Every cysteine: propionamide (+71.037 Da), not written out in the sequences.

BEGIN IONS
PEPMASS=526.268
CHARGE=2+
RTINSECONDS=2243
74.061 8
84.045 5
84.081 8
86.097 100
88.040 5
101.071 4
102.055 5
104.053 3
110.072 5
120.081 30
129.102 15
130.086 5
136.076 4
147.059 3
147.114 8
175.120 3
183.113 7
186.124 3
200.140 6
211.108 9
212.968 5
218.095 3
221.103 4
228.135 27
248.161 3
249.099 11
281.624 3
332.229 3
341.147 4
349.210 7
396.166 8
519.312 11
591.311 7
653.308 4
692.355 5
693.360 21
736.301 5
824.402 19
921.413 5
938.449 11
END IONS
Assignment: INMCGLTTK - 0.99
PTMs: only the fixed ones
Theoretical neutral mass: 1050.5202 Da
Protein: Aspartate aminotransferase, cytoplasmic (GOT1, P33097)
Fragment matches:
| m/z | ion |
|---|---|
| 147.11 | y1+ |
| 248.16 | y2+ |
| 349.21 | y3+ |
| 519.31 | y5+ |
| 693.36 | y6+ |
| 824.40 | y7+ |
| 938.45 | y8+ |
| 228.14 | b2+ |
| 129.10 | y1-H2O+ |
| 130.09 | y1-NH3+ |
| 921.41 | y8-NH3+ |
| 211.11 | b2-NH3+ |
| 200.14 | a2+ |
| 74.06 | T immonium |
| 84.08 | K-NH3 immonium |
| 86.10 | L/I immonium |
| 104.05 | M immonium |

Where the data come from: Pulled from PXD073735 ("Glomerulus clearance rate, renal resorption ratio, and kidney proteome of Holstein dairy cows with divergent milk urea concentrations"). The sample originates from Bos taurus. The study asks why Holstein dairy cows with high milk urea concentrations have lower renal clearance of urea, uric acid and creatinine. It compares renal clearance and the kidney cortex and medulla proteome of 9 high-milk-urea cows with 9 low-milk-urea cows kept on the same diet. Sample conditions: strain: German Holstein; material: kidney cortex and medulla; medium: total mixed ration, 15% crude protein. enzyme=trypsin. Note that the instrument was Q Exactive HF.